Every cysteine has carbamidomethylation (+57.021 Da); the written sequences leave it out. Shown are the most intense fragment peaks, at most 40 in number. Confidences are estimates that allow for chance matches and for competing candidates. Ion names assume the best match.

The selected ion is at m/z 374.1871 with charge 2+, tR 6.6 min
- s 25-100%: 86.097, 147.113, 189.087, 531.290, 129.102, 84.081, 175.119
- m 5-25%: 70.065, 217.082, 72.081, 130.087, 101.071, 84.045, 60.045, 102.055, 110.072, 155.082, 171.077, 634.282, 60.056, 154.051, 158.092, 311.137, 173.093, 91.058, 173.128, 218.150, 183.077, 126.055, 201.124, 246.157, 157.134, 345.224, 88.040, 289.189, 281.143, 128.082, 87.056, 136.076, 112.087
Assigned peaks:
175.119  y1 +R
246.157  y2 +A
345.224  y3 +V
531.290  y5 +GE
217.082  b2 +SE
158.092  y1-NH3
60.045  a1
189.087  a2
72.081  immonium V
84.045  immonium E-H2O
102.055  immonium E
112.087  immonium R-NH3
Sequence: SEGEVAR
Estimated probability: 0.95
Elemental formula: C29H50N10O13 | Cleavages seen: 4 of 6 | Source protein: Rab GDP dissociation inhibitor alpha (Gdi1, P50396) | Position in protein: 270-276 | Taxon: Mus musculus | Observed mass: 746.360 Da | Residues whose order the peaks leave open: S1-E2, G3-E4

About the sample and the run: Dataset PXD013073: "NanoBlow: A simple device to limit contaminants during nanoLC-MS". The origin of the sample is Mus musculus. The sample: material: brain tryptic digest; dose: 100 ng peptide injected. The proteins were cleaved with trypsin. Acquisition details: instrument Q Exactive, fragmentation HCD.